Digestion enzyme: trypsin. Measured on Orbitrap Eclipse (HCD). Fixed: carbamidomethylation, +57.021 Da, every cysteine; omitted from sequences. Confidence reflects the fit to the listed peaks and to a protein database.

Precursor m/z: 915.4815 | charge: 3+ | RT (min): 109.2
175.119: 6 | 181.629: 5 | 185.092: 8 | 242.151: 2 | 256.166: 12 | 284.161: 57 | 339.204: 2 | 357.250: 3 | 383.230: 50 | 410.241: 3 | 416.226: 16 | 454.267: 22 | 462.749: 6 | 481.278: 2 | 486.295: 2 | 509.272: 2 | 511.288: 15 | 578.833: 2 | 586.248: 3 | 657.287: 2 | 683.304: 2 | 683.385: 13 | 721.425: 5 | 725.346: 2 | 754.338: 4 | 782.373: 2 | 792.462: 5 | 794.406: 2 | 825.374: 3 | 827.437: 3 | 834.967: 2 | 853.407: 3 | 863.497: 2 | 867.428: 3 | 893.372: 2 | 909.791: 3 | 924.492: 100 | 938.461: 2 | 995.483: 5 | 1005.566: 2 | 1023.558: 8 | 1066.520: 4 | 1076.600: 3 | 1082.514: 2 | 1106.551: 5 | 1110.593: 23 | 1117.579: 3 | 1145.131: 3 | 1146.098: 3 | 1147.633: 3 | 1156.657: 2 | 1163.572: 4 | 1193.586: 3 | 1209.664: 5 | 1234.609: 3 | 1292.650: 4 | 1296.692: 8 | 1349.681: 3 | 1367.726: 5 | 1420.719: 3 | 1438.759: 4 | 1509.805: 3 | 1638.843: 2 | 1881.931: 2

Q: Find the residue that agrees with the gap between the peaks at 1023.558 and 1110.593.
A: Subtraction gives 87.035, which matches the residue mass of serine (S) (87.032).

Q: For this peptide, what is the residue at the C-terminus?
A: Arginine [R].

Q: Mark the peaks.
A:
y1: 175.119
y4: 416.226
y7: 683.385
y9: 827.437
y10: 924.492
y10++: 462.749
y11: 1023.558
y12: 1110.593
y13: 1209.664
y14: 1296.692
y15: 1367.726
y16: 1438.759
y17: 1509.805
y18: 1638.843
y21: 1881.931
y25++: 1117.579
b2: 185.092
b3: 284.161
b4: 383.230
b5: 454.267
b6: 511.288
b8: 721.425
b9: 792.462
b10: 863.497
a3: 256.166
int(AGPL): 339.204
int(PLAAG): 410.241
int(PGSPGL): 509.272

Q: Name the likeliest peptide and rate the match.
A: (ac)-AAVVAGPLAAGGEEAAASVSVPGSPGLPGSR - secure
Probable second peptide in the scan: GIIRPGTAFELLEAQAATGYVIDPIK, 3+, precursor 915.18. Ions: y3 357.250, y9 1005.566, y10 1076.600, y11 1147.633